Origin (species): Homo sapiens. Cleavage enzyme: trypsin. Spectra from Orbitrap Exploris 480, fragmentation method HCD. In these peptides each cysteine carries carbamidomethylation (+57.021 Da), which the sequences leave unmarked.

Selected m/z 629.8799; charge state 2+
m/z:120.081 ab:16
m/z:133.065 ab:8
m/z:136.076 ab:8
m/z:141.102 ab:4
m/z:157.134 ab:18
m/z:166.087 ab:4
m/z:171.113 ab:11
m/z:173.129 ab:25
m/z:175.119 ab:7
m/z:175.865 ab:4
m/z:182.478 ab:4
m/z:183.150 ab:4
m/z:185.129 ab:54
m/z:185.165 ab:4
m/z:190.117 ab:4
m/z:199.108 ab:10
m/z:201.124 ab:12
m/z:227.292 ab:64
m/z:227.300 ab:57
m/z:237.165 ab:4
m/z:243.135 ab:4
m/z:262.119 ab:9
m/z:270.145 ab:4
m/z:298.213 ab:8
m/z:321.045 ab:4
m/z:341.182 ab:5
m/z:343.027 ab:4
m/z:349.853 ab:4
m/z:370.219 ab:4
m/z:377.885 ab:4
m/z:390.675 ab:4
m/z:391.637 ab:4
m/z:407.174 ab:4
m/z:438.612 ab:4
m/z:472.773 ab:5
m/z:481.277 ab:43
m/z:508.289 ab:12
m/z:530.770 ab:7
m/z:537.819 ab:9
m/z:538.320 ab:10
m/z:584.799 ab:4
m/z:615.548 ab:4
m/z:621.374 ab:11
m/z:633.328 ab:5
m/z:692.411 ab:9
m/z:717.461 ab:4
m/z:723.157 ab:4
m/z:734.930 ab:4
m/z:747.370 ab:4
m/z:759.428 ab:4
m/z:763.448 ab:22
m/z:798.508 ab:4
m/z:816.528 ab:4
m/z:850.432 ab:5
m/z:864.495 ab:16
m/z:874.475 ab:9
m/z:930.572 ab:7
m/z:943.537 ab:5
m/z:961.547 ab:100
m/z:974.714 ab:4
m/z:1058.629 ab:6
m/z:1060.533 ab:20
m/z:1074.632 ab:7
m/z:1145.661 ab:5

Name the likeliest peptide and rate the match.
LALPTAALYGLR - 99%

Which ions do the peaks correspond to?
{"Y immonium": 136.076, "a(2)": 157.134, "internal-GL": 171.113, "y(1)": 175.119, "b(2)": 185.129, "internal-PT": 199.108, "internal-PTA": 270.145, "b(3)": 298.213, "internal-PTAA": 341.182, "y(9)^2+": 481.277, "y(4)": 508.289, "y(10)^2+": 537.819, "y(10)^2+ iso1": 538.320, "y(5)": 621.374, "y(6)": 692.411, "y(7)": 763.448, "y(8)": 864.495, "y(9)-H2O": 943.537, "y(9)": 961.547, "y(10)": 1074.632, "y(11)": 1145.661}

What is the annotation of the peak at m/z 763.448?
The ion y(7) gives the peak at m/z 763.448; it corresponds to the last 7 residues (AALYGLR), charge 1+.